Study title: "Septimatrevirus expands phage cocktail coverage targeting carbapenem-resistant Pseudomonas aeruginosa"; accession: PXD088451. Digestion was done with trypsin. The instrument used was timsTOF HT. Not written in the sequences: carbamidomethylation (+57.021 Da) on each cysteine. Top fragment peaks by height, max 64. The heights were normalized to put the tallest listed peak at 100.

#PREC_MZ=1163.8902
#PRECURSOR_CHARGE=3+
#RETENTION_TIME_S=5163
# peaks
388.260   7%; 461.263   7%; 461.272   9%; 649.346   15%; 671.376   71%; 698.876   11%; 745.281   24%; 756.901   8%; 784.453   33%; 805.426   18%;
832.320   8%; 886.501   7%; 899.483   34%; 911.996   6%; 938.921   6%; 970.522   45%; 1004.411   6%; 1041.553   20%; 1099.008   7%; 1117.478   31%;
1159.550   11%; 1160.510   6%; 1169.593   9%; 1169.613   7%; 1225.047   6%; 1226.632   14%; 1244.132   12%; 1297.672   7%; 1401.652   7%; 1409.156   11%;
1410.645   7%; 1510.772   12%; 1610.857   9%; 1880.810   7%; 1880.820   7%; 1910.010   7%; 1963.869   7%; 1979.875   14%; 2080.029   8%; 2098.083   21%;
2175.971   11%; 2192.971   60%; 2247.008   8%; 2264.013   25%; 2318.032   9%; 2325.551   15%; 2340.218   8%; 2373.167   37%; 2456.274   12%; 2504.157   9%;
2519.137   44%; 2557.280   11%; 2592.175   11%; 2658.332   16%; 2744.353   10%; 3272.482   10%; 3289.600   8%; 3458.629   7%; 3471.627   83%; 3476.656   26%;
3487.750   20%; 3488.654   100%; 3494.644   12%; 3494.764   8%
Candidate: SADPQDMSTALGW[Dioxidation]STSNVVNVAGQAADLPDAAVAK [85%]
PTMs: dioxidation on W13
Calculated mass: 3488.6366 Da
Mass error: +3.5 ppm
Protein match: Uncharacterized protein (A0A6M4B9K2)
Measured neutral mass: 3488.649 Da
Peak annotations:
671.376,y7
2192.971,b21
970.522,y10
2373.167,y24
899.483,y9
784.453,y8
1117.478,b11
2264.013,b22
745.281,b7
2098.083,y22
1041.553,y11
805.426,y17++
2658.332,y27
649.346,y14++
1979.875,b19
1226.632,y13
1510.772,y16
2175.971,b21-NH3
698.876,y15++
2557.280,y26
3272.482,b33
2247.008,b22-NH3
2080.029,y22-H2O
832.320,b8
1297.672,y14
1880.810,b18
1910.010,y20
388.260,y4
1169.613,y12
911.996,y19++
1004.411,b10